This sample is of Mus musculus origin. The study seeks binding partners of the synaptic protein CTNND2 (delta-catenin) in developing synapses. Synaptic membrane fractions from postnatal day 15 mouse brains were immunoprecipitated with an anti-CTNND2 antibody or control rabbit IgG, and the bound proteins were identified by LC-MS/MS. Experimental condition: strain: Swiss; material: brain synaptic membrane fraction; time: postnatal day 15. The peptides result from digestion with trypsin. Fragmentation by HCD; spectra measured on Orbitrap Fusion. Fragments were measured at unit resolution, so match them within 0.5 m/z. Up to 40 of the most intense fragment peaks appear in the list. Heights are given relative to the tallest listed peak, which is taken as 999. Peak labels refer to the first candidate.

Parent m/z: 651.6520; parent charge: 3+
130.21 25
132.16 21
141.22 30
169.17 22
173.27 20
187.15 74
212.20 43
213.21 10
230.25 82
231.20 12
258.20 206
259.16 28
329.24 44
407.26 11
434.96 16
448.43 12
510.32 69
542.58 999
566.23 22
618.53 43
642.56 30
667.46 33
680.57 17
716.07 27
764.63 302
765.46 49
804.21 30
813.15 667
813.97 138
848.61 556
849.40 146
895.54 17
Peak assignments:
y(13) 2+: 716.07
y(14) 2+: 764.63
y(15) 2+: 813.15
y(15) 3+: 542.58
y(16) 2+: 848.61
b(2): 258.20
b(3): 329.24
a(2): 230.25
Shortlist:
  AWAPPASSMADRSPQPQR	90%
PTMs: none
Precursor mass error: +1.0 ppm
Intensity explained: 76%
Bonds covered: 4 of 17
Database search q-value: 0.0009
From protein: Synaptopodin (Synpo, Q8CC35)
Protein positions: 500-517
Taxon: Mus musculus
Neutral mass: 1951.934 Da
Stretches of unproven order: A1-W2, A6-R18